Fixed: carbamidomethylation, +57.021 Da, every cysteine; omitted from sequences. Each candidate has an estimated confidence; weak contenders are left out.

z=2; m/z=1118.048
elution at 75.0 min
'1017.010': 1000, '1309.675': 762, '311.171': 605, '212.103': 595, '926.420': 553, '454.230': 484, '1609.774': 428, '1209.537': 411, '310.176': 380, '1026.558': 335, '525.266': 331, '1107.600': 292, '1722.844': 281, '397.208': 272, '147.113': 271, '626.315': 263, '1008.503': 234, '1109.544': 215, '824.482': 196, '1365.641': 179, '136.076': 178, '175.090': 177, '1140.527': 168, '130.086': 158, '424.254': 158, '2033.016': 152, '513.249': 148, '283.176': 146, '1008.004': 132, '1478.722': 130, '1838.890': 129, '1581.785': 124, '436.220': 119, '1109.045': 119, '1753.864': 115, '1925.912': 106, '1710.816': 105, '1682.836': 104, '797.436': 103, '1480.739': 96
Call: AMPNVLMLRPADGNETAGSYK (prob. 99%)
Mods: none
Chemical formula: C95H155N27O31S2
Intensity explained: 91%
Bonds covered: 13 of 20
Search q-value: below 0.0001
Source protein: transketolase (KK1_031309, A0A151RWZ7)
Residues: 566-586
Organism: Cajanus cajan
Precursor neutral mass: 2234.081 Da
Order taken from the database: A1-M2, P3-V5, L6-M7, P10-D12, G13-N14
Explained peaks:
y1-NH3 130.086
imm. Y 136.076
y1 147.113
a2 175.090
int(PN) 212.103
y2 310.176
int(PNV) 311.171
y3 397.208
int(PNVL) 424.254
y4-H2O 436.220
y4 454.230
b5 513.249
y5 525.266
y6 626.315
y9 926.420
y19-H2O²⁺ 1008.004
y19-NH3²⁺ 1008.503
y19²⁺ 1017.010
b9 1026.558
precursor-H2O²⁺ 1109.045
precursor-NH3²⁺ 1109.544
y12 1209.537
b12 1309.675
y13 1365.641
y14 1478.722
b14 1480.739
a15 1581.785
b15 1609.774
a16 1682.836
b16 1710.816
y16 1722.844
b18 1838.890
b19 1925.912
y19 2033.016

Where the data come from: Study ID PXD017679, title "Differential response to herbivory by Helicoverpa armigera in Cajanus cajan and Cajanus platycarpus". The specimen is from Cajanus cajan. The sample: material: leaf. The proteins were cleaved with trypsin. Measured on Q Exactive HF.